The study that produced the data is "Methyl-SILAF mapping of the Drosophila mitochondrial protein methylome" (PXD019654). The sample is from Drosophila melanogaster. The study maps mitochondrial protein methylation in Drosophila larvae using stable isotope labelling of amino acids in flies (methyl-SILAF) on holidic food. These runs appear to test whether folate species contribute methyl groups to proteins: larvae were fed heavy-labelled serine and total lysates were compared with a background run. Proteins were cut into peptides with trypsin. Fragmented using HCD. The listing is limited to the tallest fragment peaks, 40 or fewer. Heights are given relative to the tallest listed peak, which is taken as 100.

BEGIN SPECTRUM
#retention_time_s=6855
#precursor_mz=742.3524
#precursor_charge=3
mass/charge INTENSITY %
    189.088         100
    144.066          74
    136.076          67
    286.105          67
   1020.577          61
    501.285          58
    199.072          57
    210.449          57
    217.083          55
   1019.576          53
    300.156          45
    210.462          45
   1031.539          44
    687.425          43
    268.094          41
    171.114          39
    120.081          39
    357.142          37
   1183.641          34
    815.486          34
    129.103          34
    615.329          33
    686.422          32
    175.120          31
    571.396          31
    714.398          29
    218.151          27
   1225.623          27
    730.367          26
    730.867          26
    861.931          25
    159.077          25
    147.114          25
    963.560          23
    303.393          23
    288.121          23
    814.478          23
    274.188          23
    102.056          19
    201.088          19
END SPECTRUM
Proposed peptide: DTSAEYVAYGHSMVVNPWAK
Reliability: 90%
Calculated monoisotopic mass: 2224.0259 Da
Share of listed intensity explained: 53%
Cleavages seen: 9 of 19
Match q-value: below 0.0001
Protein: omega-amidase (Dmel\CG8132, Q9VHE4)
Position in protein: 218-237
Organism: Drosophila melanogaster
Order not fixed by the main ion series: D1-T2, S3-V7, A8-Y9, G10-H11, S12-V14, P17-W18
Explained peaks:
- immonium E, 102.056
- y1-H2O, 129.103
- immonium Y, 136.076
- y1, 147.114
- int(SA), 159.077
- int(VA), 171.114
- a2, 189.088
- b2-H2O, 199.072
- int(AE), 201.088
- b2, 217.083
- y2, 218.151
- b3-H2O, 286.105
- int(SAE), 288.121
- b4-H2O, 357.142
- y4, 501.285
- y5, 615.329
- y6, 714.398
- y13++, 730.367
- y13++ isotope, 730.867
- y9, 1031.539
- y11, 1225.623